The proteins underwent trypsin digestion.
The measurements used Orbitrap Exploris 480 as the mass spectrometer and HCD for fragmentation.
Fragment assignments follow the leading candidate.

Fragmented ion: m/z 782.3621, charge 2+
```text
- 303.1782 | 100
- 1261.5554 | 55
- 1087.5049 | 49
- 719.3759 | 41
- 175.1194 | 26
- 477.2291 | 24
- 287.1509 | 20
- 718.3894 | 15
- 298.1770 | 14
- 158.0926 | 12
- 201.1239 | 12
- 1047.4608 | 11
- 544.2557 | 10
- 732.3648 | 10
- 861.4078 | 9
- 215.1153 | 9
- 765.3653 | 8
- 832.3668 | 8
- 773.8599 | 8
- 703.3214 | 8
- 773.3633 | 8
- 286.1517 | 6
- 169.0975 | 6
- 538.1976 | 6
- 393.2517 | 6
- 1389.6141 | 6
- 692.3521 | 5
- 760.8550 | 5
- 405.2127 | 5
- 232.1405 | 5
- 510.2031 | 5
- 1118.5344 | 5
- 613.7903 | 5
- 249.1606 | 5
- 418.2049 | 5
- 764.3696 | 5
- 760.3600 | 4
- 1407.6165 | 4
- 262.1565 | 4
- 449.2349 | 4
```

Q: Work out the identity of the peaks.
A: {"175.1194": "y1", "232.1405": "y2", "303.1782": "y3", "418.2049": "y4", "732.3648": "y7", "861.4078": "y8", "1087.5049": "y10", "544.2557": "y10²⁺", "477.2291": "b3", "703.3214": "b5", "832.3668": "b6", "1047.4608": "b8", "1261.5554": "b10", "1389.6141": "b12", "158.0926": "y1-NH3", "215.1153": "y2-NH3", "286.1517": "y3-NH3", "613.7903": "y11-NH3²⁺", "449.2349": "a3", "773.3633": "p-H2O²⁺", "773.8599": "p-NH3²⁺"}

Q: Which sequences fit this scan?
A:
  (ac)-MFRPEETNVDAGR (confident)

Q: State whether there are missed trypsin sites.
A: Missed sites: 0.

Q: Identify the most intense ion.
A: Identity of m/z 303.1782: y3 - the last 3 residues (AGR), charge 1+.

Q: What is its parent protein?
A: TIP41-like protein (A0A8R2M0A0), residues 1 to 13.

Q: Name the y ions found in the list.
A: y1, y2, y3, y4, y7, y8 and y10.